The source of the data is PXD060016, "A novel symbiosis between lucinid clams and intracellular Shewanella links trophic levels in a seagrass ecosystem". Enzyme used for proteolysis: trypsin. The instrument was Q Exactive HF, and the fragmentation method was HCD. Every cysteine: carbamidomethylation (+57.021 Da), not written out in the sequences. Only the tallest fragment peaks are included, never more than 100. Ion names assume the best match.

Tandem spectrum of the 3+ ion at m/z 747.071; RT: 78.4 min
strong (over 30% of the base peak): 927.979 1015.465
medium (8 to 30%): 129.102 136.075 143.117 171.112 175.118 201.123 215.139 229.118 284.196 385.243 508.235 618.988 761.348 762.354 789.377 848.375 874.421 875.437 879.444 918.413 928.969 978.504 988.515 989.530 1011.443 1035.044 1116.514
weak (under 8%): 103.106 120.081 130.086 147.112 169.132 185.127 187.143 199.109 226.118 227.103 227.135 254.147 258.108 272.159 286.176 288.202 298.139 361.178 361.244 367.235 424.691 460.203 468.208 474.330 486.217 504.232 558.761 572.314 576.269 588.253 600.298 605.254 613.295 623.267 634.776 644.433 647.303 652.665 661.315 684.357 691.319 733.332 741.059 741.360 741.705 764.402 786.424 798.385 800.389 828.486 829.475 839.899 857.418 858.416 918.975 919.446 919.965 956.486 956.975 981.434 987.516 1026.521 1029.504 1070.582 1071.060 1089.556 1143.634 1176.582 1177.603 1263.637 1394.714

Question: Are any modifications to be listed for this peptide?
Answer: Negative.

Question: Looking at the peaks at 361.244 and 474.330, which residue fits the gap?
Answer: The step is 113.086; leucine or isoleucine (L/I) has residue mass 113.084 and matches it.

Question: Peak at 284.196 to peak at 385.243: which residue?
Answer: A gap of 101.047 fits threonine (T), residue mass 101.048.

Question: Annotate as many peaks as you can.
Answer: 129.10: y_1-H2O, 130.09: y_1-NH3, 143.12: a_2, 147.11: y_1, 171.11: b_2, 254.15: internal-TGI-H2O, 272.16: internal-TGI, 284.20: b_3, 286.18: internal-ALT, 361.24: y_3, 367.24: b_4-H2O, 385.24: b_4, 474.33: y_4, 572.31: y_11(2+), 644.43: y_6, 741.06: p-H2O(3+), 764.40: y_14(2+), 789.38: b_15-H2O(2+), 798.39: b_15(2+), 879.44: y_16(2+), 918.98: y_17-H2O(2+), 927.98: y_17(2+), 978.50: y_18(2+), 1026.52: y_19-NH3(2+), 1035.04: y_19(2+), 1143.63: y_11

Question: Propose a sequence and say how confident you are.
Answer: VALTPTENRNPGDETGILTIK
Estimated confidence: near certain, 99%
Also possible: nothing close
Probably mixed in: DLSSTILNANTGER [z=2] - 175.12: y_1, 229.12: b_2, 504.23: b_5, 576.27: y_5, 761.35: y_7, 987.52: y_9